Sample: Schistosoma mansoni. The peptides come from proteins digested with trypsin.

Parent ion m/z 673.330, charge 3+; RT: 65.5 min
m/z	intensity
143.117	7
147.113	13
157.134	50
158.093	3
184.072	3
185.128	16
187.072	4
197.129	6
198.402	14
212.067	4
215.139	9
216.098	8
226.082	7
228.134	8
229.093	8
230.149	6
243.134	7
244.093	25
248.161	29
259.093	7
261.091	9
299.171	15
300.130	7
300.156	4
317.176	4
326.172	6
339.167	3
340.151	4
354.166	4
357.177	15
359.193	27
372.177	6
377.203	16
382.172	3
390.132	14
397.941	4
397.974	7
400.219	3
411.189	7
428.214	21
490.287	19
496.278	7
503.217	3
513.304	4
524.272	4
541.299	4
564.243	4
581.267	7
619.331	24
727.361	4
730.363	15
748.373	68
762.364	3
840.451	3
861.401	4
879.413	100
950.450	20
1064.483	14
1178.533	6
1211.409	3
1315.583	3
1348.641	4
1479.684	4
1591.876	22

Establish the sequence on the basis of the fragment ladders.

Converting the precursor at m/z 673.330 (3+) to neutral mass gives 2016.968 Da.

y ladder as read from the C-terminus, with water plus a proton (19.018) as the base:
y1 147.113: +128.095 = K
y2 248.161: +101.048 = T
y3 377.203: +129.042 = E
y4 490.287: +113.084 = L/I
y5 619.331: +129.044 = E
y6 748.373: +129.042 = E
y7 879.413: +131.040 = M
y8 950.450: +71.037 = A
y9 1064.483: +114.033 = N
y10 1178.533: +114.050 = N
y12 1348.641: +170.108 = tentatively A + V, or G + L/I, order unknown
Subtracting the last y ion from MH+: 669.33 = unidentified residues

b series | from N-terminus | start H+ (1.007):
b2 185.128: +184.121 = tentatively A + L/I, order unknown
b3 299.171: +114.043 = N
b4 428.214: +129.043 = E
b5 541.299: +113.085 = L/I
b? 727.361: +186.062 = tentatively W, or A + D, or E + G, order unknown
b? 840.451: +113.090 = L/I

The complement of y 1348.641 lies 129.04 from b 541.299: E
The complement of y 1348.641 lies 57.02 from b 727.361: G

What the steps support is [184.121 Da]NELEGLNNAMEELETK; they leave the rest open. Mass does not tell L from I, so L stands for either.

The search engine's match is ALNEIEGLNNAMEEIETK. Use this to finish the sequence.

AL accounts for the 184.121 gap (calc. 184.121).
Whole peptide: calculated 2016.967 Da, measured 2016.968.

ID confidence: very high
Fragment matches: 879.41 [y(7)], 748.37 [y(6)], 157.13 [a(2)], 248.16 [y(2)], 359.19 [y(3)-H2O], 244.09 [internal NE], 619.33 [y(5)], 428.21 [b(4)], 950.45 [y(8)], 490.29 [y(4)], 185.13 [b(2)], 377.20 [y(3)], 730.36 [y(6)-H2O], 357.18 [internal LNE], 299.17 [b(3)], 390.13 [internal MEE], 1064.48 [y(9)], 147.11 [y(1)], 261.09 [internal ME], 215.14 [internal EI-CO], 216.10 [internal NE-CO], 228.13 [internal LN], 229.09 [internal NN], 226.08 [internal NE-H2O], 243.13 [internal EI], 259.09 [internal EE], 411.19 [b(4)-NH3], 300.13 [internal NNA], 1178.53 [y(10)], 372.18 [internal EIE], 230.15 [y(2)-H2O], 541.30 [b(5)], 727.36 [b(7)], 861.40 [y(7)-H2O], 300.16 [internal IEG], 354.17 [internal EIE-H2O], 187.07 [internal EG], 524.27 [b(5)-NH3], 513.30 [a(5)], 1348.64 [y(12)], 503.22 [internal MEEI], 840.45 [b(8)], 400.22 [a(4)], 339.17 [internal LNE-H2O]